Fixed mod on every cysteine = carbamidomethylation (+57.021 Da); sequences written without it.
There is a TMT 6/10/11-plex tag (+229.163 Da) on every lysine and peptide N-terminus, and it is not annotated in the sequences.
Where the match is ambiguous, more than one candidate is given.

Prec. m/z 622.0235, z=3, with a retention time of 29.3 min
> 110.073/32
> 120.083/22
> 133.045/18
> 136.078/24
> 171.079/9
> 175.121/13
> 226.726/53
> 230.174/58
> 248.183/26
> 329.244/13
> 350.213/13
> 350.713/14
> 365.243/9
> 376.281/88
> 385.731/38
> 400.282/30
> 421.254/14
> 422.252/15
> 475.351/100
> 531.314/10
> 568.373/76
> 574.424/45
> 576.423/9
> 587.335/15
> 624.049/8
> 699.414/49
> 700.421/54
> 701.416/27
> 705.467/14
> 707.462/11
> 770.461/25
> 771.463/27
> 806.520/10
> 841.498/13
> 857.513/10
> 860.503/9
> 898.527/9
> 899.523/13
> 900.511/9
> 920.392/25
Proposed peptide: VAPAMAAGCTMVVK
Posterior probability: 0.99
Modified residues: only the fixed ones
Elemental formula: C75[13C]8H144N18[15N]2O21S3
Calculated mass: 1863.0186 Da
Mass error: +16.1 ppm
Matched intensity: 52%
Measured neutral mass: 1863.049 Da
Order not fixed by the main ion series: P3-A4
Identified fragments:
> 110.073/32 <unknown>
> 120.083/22 <unknown>
> 133.045/18 <Imm-C(cam)>
> 136.078/24 <unknown>
> 171.079/9 <unknown>
> 175.121/13 <unknown>
> 226.726/53 <unknown>
> 230.174/58 <whole tag>
> 248.183/26 <unknown>
> 329.244/13 <b1>
> 350.213/13 <unknown>
> 350.713/14 <unknown>
> 365.243/9 <unknown>
> 376.281/88 <y1>
> 385.731/38 <unknown>
> 400.282/30 <b2>
> 421.254/14 <unknown>
> 422.252/15 <unknown>
> 475.351/100 <y2>
> 531.314/10 <unknown>
> 568.373/76 <b4>
> 574.424/45 <y3>
> 576.423/9 <unknown>
> 587.335/15 <unknown>
> 624.049/8 <unknown>
> 699.414/49 <b5>
> 700.421/54 <unknown>
> 701.416/27 <unknown>
> 705.467/14 <y4>
> 707.462/11 <unknown>
> 770.461/25 <b6>
> 771.463/27 <unknown>
> 806.520/10 <y5>
> 841.498/13 <b7>
> 857.513/10 <unknown>
> 860.503/9 <unknown>
> 898.527/9 <b8>
> 899.523/13 <unknown>
> 900.511/9 <unknown>
> 920.392/25 <unknown>

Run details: The sample was taken from Arabidopsis thaliana. Protease used: trypsin. The instrument was Q Exactive, and the fragmentation method was HCD.